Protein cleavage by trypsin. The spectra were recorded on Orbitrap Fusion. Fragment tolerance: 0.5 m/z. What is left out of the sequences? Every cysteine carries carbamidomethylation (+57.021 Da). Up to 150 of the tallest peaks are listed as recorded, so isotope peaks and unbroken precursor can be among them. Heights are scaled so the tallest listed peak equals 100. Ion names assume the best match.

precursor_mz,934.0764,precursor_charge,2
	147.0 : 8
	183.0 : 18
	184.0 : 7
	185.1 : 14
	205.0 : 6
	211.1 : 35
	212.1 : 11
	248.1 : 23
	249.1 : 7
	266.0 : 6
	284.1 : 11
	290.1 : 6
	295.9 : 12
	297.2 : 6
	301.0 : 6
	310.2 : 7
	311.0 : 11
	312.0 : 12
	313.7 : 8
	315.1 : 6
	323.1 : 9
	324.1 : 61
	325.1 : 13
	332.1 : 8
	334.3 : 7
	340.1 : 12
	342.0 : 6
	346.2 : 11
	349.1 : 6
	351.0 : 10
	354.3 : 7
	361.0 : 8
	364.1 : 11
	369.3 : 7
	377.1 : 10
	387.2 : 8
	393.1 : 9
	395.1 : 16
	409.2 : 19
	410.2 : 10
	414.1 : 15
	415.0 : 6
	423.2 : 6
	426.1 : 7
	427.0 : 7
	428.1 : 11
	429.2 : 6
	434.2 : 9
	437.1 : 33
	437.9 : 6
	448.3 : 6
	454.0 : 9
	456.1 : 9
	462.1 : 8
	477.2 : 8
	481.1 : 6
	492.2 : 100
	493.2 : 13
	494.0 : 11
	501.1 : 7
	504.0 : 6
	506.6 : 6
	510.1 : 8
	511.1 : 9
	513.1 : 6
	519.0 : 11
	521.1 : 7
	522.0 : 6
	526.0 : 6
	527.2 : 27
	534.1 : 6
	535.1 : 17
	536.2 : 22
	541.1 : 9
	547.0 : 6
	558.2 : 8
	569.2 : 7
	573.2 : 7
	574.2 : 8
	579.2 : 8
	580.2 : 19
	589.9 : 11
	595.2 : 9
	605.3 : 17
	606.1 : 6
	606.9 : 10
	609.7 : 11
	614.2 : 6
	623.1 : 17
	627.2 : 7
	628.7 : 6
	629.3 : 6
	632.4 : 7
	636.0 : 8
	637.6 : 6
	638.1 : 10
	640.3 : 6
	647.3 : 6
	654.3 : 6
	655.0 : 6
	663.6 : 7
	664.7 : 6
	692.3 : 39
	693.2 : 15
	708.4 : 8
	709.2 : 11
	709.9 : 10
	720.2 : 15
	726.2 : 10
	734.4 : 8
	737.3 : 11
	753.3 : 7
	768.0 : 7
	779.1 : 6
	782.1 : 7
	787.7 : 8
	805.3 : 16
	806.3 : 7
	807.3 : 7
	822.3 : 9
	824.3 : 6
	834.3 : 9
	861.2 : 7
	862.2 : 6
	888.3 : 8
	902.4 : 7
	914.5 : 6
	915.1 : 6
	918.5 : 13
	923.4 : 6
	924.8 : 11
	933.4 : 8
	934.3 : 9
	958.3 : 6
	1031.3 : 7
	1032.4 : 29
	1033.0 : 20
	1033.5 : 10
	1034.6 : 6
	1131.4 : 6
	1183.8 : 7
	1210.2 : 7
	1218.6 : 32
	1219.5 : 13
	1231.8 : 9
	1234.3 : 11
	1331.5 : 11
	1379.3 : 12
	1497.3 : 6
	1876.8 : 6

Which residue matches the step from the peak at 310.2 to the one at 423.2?
The residue matching the gap of 113.0 is leucine or isoleucine (L/I), residue mass 113.1.

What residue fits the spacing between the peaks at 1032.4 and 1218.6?
The spacing comes out at 186.2. That corresponds to tryptophan (W), residue mass 186.1.

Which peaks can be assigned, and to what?
| m/z | ion |
|---|---|
| 492.2 | y4+ |
| 692.3 | y6+ |
| 1218.6 | y10+ |
| 1032.4 | y9+ |
| 248.1 | y2+ |
| 536.2 | b5+ |
| 605.3 | y5+ |
| 395.1 | y3+ |
| 805.3 | y7+ |
| 693.2 | y6+ M+1 |
| 185.1 | a2+ |
| 1219.5 | y10+ M+1 |
| 493.2 | y4+ M+1 |
| 918.5 | y8+ |
| 609.7 | y10++ |
| 924.8 | prec-H2O++ |
| 377.1 | y3-H2O+ |
| 147.0 | y1+ |
| 310.2 | b3+ |
| 806.3 | y7+ M+1 |
| 423.2 | b4+ |
| 606.1 | y5+ M+1 |

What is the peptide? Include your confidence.
VIPLLLWNLISLPFTK
Probability correct: 99%

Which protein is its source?
ATP-grasp domain-containing protein (Tery_2975, Q110E1), residues 35 to 50.

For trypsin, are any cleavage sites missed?
None were missed.